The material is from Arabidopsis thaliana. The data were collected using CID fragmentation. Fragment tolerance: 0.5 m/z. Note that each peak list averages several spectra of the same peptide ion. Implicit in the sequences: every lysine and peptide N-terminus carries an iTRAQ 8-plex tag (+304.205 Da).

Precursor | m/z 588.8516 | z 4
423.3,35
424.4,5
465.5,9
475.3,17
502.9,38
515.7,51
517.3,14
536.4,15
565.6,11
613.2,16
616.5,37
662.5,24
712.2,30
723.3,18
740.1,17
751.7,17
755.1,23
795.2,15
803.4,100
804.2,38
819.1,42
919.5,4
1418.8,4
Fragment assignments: 502.9 -> b(6)++, 616.5 -> b(3)-H2O, 795.2 -> b(12)++, 803.4 -> y(12)++, 1418.8 -> b(10)
Plausible peptides:
* DITLQEAETIAVSILK | 0.60
* other | 0.40